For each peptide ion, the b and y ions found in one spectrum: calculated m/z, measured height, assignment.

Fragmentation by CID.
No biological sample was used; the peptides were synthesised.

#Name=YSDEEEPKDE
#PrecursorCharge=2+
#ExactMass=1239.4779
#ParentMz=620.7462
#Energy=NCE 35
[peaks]
(488.235 100) = y4
(753.257 44) = b6
(990.390 37) = y8
(489.706 33) = b8^2
(547.220 32) = b9^2
(746.320 23) = y6
(539.215 15) = y9^2
(495.172 14) = b4
(875.363 13) = y7
(251.103 10) = b2
(391.182 7) = y3
(978.405 7) = b8
(1077.422 7) = y9
(1093.432 7) = b9
(366.130 6) = b3
(373.664 5) = y6^2
(263.087 4) = y2
(850.310 2) = b7

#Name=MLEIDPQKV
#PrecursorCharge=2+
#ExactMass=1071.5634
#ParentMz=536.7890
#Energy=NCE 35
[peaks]
(478.250 100) = b8^2
(828.446 79) = y7
(471.293 38) = y4
(827.397 38) = b7
(602.285 31) = b5
(955.492 31) = b8
(699.338 29) = b6
(487.258 28) = b4
(245.132 26) = b2
(374.174 26) = b3
(586.320 25) = y5
(246.181 12) = y2
(941.530 10) = y8
(414.727 4) = y7^2

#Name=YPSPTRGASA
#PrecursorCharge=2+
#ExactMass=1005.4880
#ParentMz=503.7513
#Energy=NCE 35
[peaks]
(422.220 100) = y9^2
(746.379 62) = y8
(659.347 47) = y7
(373.693 34) = y8^2
(261.123 29) = b2
(348.155 18) = b3
(445.208 18) = b4
(459.227 17) = b9^2
(330.177 10) = y7^2
(415.711 8) = b8^2
(843.432 7) = y9
(830.416 6) = b8
(177.087 5) = y2
(562.294 5) = y6
(461.247 4) = y5
(380.193 2) = b7^2
(759.378 2) = b7
(231.127 1) = y5^2
(702.357 1) = b6

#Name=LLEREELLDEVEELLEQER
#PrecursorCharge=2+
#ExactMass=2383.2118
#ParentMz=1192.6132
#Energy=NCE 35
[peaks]
(1111.599 100) = b9
(1273.627 74) = y10
(1015.008 24) = y16^2
(1144.584 20) = y9
(916.473 17) = y7
(1614.822 15) = y13
(1468.753 14) = b12
(770.404 12) = b6
(1240.642 12) = b10
(787.431 11) = y6
(1597.796 11) = b13
(1953.006 11) = b16
(1388.654 10) = y11
(996.572 9) = b8
(1045.516 8) = y8
(1501.738 7) = y12
(1743.865 6) = y14
(1823.964 6) = b15
(1872.907 6) = y15
(1710.880 5) = b14
(432.220 4) = y3
(674.347 4) = y5
(883.488 4) = b7
(1079.529 4) = y17^2
(1136.071 4) = y18^2
(1339.710 4) = b11
(512.319 3) = b4
(641.362 2) = b5
(561.263 1) = y4
(855.943 1) = b14^2

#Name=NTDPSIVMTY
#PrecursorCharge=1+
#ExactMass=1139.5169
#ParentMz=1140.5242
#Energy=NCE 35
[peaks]
(959.450 100) = b9
(727.362 88) = b7
(858.403 72) = b8
(810.407 51) = y7
(628.294 37) = b6
(925.434 9) = y8
(513.238 2) = y4
(515.210 2) = b5
(626.322 2) = y5
(1026.481 2) = y9

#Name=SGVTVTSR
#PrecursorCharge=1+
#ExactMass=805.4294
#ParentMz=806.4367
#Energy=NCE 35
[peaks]
(345.177 100) = b4
(444.245 76) = b5
(545.293 74) = b6
(363.199 68) = y3
(462.267 65) = y4
(563.315 56) = y5
(662.383 44) = y6
(262.151 24) = y2
(632.325 24) = b7
(719.405 24) = y7
(244.129 21) = b3

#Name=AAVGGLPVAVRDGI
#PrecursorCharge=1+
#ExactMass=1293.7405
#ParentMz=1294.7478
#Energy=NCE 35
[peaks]
(1106.632 100) = b12
(991.605 22) = b11
(826.478 18) = y8
(1053.605 10) = y11
(1163.653 10) = b13
(996.584 9) = y10
(1152.674 9) = y12
(939.562 7) = y9
(630.357 6) = y6
(566.330 4) = b7
(665.398 4) = b8
(469.277 3) = b6
(736.435 3) = b9
(835.504 3) = b10
(1223.711 3) = y13
(460.251 1) = y4
(559.320 1) = y5

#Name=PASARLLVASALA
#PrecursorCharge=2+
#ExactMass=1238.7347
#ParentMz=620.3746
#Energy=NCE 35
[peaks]
(575.851 100) = b12^2
(519.309 73) = b11^2
(1037.610 27) = b11
(808.504 26) = b8
(596.352 18) = b6
(531.314 17) = y6
(483.790 16) = b10^2
(709.436 16) = b7
(879.541 13) = b9
(432.245 8) = y5
(440.274 7) = b9^2
(966.573 7) = b10
(203.139 4) = y2
(361.208 4) = y4
(404.756 3) = b8^2
(483.267 3) = b5
(274.176 2) = y3
(492.814 2) = y10^2
(536.330 2) = y11^2
(571.848 2) = y12^2
(256.129 1) = b3
(355.221 1) = b7^2
(457.295 1) = y9^2
(644.398 1) = y7
(757.482 1) = y8
(1071.652 1) = y11

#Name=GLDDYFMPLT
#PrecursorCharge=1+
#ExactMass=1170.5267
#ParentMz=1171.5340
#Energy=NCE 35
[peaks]
(842.339 100) = b7
(1052.476 29) = b9
(711.298 9) = b6
(461.243 6) = y4
(939.392 4) = b8
(608.311 3) = y5
(564.230 2) = b5
(886.401 2) = y7
(401.167 1) = b4

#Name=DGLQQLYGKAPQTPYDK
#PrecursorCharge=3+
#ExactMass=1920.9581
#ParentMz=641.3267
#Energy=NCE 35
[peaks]
(818.920 100) = y14^2
(848.415 77) = y7
(634.320 73) = y11^2
(754.891 71) = y13^2
(552.788 63) = y10^2
(690.862 49) = y12^2
(424.711 47) = y7^2
(537.783 47) = b10^2
(818.404 26) = b7
(425.203 22) = y3
(522.256 22) = y4
(1074.558 22) = b10
(524.277 19) = y9^2
(700.862 17) = b13^2
(655.341 16) = b6
(623.304 15) = y5
(888.434 15) = b16^2
(502.264 13) = b9^2
(542.257 13) = b5
(875.426 13) = b8
(286.140 11) = b3
(919.452 10) = y8
(414.198 8) = b4
(460.230 7) = y8^2
(751.362 7) = y6
(1003.521 6) = b9
(830.920 4) = b15^2
(586.309 3) = b11^2
(376.185 2) = y6^2

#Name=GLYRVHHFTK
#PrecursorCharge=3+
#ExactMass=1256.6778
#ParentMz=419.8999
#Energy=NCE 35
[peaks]
(544.293 100) = y8^2
(266.648 41) = y4^2
(726.405 29) = b6
(363.706 26) = b6^2
(505.770 25) = b8^2
(556.293 24) = b9^2
(432.235 23) = b7^2
(395.229 18) = y3
(532.288 18) = y4
(171.113 7) = b2
(462.762 7) = y7^2
(147.113 6) = y1
(248.160 5) = y2
(335.177 5) = y5^2
(589.346 4) = b5
(490.277 3) = b4
(669.347 3) = y5
(384.711 1) = y6^2
(600.835 1) = y9^2
(863.464 1) = b7